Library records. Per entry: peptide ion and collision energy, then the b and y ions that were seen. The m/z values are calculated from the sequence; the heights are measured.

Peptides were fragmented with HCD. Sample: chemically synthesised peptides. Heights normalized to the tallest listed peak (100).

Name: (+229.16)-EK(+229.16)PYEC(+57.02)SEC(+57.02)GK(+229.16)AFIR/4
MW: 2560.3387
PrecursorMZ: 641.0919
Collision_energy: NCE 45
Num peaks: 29
175.119 100 y1
288.203 9 y2
358.739 31 b2 2+
359.213 50 b1
407.265 7 b3 2+
435.271 11 y3
460.798 3 y6 2+
488.797 24 b4 2+
506.309 16 y4
540.813 8 y7 2+
553.318 31 b5 2+
633.334 15 b6 2+
648.850 5 y9 2+
676.850 9 b7 2+
686.020 10 b11 3+
709.699 4 b12 3+
716.471 8 b2
728.866 8 y10 2+
741.371 7 b8 2+
793.387 9 y11 2+
796.416 3 b14 3+
849.897 4 b10 2+
874.919 6 y12 2+
923.445 28 y13 2+
1209.661 3 y8
1296.693 7 y9
1456.724 6 y10
1585.766 5 y11
1845.882 5 y13

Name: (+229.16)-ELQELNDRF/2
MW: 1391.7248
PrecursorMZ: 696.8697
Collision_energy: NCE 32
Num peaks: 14
166.086 15 y1
322.187 83 y2
359.213 49 b1
472.297 29 b2
600.355 52 b3
614.330 46 b8 2+
664.341 31 y5
729.398 100 b4
793.384 14 y6
842.482 39 b5
921.442 18 y7
956.525 14 b6
1034.526 41 y8
1071.552 75 b7

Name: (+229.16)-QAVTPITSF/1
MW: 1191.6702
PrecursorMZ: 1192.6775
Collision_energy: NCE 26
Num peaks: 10
358.229 11 b1
429.266 15 b2
528.334 46 b3
564.303 10 y5
629.382 100 b4
665.350 6 y6
835.456 1 y8
839.519 32 b6
940.567 22 b7
1027.599 18 b8

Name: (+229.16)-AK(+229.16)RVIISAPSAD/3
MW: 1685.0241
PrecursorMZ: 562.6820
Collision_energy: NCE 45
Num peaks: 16
134.045 39 y1
205.082 23 y2
292.114 5 y3
301.207 3 b1
329.736 2 b2 2+
389.167 8 y4
407.787 17 b3 2+
457.321 10 b4 2+
513.863 34 b5 2+
570.405 24 b6 2+
613.921 100 b7 2+
649.440 47 b8 2+
697.966 7 b9 2+
741.482 7 b10 2+
1026.719 2 b5
1297.872 7 b8

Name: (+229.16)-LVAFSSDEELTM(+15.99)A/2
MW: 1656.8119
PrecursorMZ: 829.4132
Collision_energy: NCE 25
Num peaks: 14
237.090 100 y2
338.138 92 y3
343.254 6 b1
442.323 17 b2
451.222 17 y4
513.360 18 b3
660.428 34 b4
747.460 16 b5
834.492 20 b6
949.519 31 b7
1078.562 36 b8
1207.604 88 b9
1320.688 87 b10
1421.736 38 b11

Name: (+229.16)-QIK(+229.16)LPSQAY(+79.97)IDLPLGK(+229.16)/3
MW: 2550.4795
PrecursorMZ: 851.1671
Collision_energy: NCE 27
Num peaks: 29
322.221 5 y4 2+
358.229 9 b1
376.276 13 y1
378.763 3 y5 2+
414.789 9 b3 2+
433.297 13 y2
471.331 38 b4 2+
546.381 6 y3
563.373 11 b6 2+
627.403 26 b7 2+
643.434 91 y4
662.921 18 b8 2+
756.518 35 y5
757.397 3 y11 2+
784.436 29 b9 2+
805.923 9 y12 2+
828.571 4 b3
840.978 33 b10 2+
871.545 22 y6
898.492 100 b11 2+
941.655 8 b4
955.034 87 b12 2+
984.629 10 y7
1041.094 4 y14 2+
1060.102 8 b14 2+
1097.636 5 y15 2+
1227.659 6 y8
1298.696 6 y9
1610.839 5 y12

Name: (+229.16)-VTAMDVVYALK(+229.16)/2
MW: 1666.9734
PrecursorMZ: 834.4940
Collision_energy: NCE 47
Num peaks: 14
329.239 62 b1
376.276 40 y1
430.286 45 b2
489.360 18 y2
501.323 30 b3
560.397 13 y3
632.364 12 b4
723.460 9 y4
747.391 100 b5
822.529 3 y5
846.459 22 b6
921.597 1 y6
945.528 9 b7
1108.591 2 b8

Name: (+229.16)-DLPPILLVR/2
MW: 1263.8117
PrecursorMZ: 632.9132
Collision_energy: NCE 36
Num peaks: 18
175.119 55 y1
274.187 4 y2
345.197 100 b1
355.750 2 y6 2+
387.271 4 y3
404.276 6 y7 2+
458.281 65 b2
500.355 4 y4
555.334 16 b3
613.440 1 y5
652.387 1 b4
710.492 17 y6
765.471 60 b5
807.545 96 y7
878.555 48 b6
920.629 82 y8
991.639 21 b7
1090.707 10 b8

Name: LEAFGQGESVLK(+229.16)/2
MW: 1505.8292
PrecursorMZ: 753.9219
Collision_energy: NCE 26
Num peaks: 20
243.134 27 b2
314.171 41 b3
376.276 74 y1
461.239 9 b4
489.360 65 y2
518.261 5 b5
523.806 10 y8 2+
588.428 23 y3
597.340 29 y9 2+
632.859 41 y10 2+
646.320 9 b6
675.460 56 y4
804.503 22 y5
832.384 14 b8
861.524 100 y6
989.583 19 y7
1046.604 73 y8
1131.568 8 b11
1193.673 12 y9
1264.710 9 y10